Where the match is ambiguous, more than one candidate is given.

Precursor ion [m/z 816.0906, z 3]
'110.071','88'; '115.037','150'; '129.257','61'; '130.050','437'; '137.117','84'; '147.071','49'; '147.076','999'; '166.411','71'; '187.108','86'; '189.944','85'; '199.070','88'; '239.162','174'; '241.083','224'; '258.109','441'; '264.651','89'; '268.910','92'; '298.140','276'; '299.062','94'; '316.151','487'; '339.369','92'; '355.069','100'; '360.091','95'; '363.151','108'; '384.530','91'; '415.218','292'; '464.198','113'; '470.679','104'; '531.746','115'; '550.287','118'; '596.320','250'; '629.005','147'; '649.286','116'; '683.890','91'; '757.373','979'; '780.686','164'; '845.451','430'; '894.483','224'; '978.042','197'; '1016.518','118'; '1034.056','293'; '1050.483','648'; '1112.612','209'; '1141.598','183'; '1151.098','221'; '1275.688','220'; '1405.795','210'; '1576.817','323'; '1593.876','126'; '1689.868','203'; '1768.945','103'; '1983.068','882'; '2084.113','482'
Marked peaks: 147.076 [y1], 363.151 [y3], 464.198 [y4], 757.373 [y7], 1016.518 [y17^2], 187.108 [b2], 316.151 [b3], 415.218 [b4], 1576.817 [b13], 845.451 [b14^2], 1983.068 [b17], 2084.113 [b18], 130.050 [y1-NH3], 258.109 [y2-H2O], 298.140 [b3-H2O], 1768.945 [b15-H2O], 1034.056 [b18-NH3^2], 1141.598 [b20-H2O^2]
Interpretation: VSEVYPEK(+8.01)EELK(+8.01)ELPPVTSEQ
Match confidence: high, 90%
Theoretical neutral mass: 2445.2497 Da
Precursor error: +0.1 ppm
Intensity explained: 58%
Cleavages seen: 8 of 20
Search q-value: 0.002
Organism: Homo sapiens
Precursor neutral mass: 2445.250 Da
Stretches of unproven order: V1-S2, Y5-E13, P15-V17, S19-E20

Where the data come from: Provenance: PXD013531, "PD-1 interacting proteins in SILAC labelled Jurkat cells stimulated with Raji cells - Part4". Source organism: Homo sapiens. Conditions of this sample: strain: Jurkat T cells with heavy-labelled Raji B cells; material: PD-1-OST affinity-purified complexes from cell lysate; extract: Strep-Tactin affinity purification. The digestion used trypsin. The instrument in this experiment was Orbitrap Fusion Lumos. Where isotope peaks gave a fragment's charge, it was converted to its singly charged m/z.